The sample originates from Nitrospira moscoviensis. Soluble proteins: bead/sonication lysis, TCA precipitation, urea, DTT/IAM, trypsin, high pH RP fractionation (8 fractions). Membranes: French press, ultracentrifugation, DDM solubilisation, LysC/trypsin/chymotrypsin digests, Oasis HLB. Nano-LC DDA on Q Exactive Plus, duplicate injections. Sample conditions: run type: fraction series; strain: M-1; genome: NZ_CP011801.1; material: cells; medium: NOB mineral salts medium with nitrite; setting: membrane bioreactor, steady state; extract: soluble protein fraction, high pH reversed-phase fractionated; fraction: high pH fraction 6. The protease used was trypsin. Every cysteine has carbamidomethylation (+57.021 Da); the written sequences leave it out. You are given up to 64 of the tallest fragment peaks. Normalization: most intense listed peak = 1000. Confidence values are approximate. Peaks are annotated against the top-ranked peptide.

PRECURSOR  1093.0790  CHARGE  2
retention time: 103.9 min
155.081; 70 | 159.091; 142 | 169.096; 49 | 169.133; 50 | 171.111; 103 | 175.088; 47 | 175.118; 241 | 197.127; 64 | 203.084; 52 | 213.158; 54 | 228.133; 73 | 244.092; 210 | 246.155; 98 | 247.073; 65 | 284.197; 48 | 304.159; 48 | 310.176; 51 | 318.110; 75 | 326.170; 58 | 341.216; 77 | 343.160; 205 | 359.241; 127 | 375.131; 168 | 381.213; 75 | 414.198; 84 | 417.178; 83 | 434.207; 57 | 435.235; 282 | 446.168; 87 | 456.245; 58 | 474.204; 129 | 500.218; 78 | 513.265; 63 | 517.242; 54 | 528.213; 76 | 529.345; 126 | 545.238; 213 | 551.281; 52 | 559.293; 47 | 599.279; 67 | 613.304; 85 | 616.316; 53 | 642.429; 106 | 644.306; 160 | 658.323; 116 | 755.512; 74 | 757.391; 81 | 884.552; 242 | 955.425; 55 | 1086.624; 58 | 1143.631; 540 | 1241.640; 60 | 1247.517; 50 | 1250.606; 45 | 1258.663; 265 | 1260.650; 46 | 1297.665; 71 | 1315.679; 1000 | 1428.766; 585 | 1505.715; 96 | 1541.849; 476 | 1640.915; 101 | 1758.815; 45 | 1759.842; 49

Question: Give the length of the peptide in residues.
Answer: Its length is 21 residues.

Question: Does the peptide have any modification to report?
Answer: Modified: yes (deamidation on N10).

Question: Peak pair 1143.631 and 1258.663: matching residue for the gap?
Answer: The gap comes to 115.032. The residue that fits is asparagine (N) with deamidation, residue mass 115.027.

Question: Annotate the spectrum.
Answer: 175.118: y1 +R | 246.155: y2 +A | 359.241: y3 +L | 529.345: y5 +GL | 642.429: y6 +L | 755.512: y7 +I | 884.552: y8 +E | 1086.624: y10 +SD | 1143.631: y11 +G | 1258.663: y12 +N[Deamidated] | 1315.679: y13 +G | 1428.766: y14 +L | 1541.849: y15 +I | 1640.915: y16 +V | 171.111: b2 +VA | 417.178: b4 +MD | 545.238: b5 +Q | 644.306: b6 +V | 757.391: b7 +I | 1241.640: y12-NH3 | 1297.665: y13-H2O | 528.213: b5-NH3 | 517.242: a5 | 175.088: internal AM-CO | 203.084: internal AM | 213.158: internal VI | 228.133: internal QV | 244.092: internal DQ | 247.073: internal MD | 284.197: internal ILG | 318.110: internal AMD | 341.216: internal QVI | 343.160: internal DQV | 375.131: internal MDQ | 446.168: internal AMDQ | 456.245: internal DQVI | 474.204: internal MDQV

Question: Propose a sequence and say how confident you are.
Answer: VAMDQVILGN[Deamidated]GSDEILGLLAR [99%]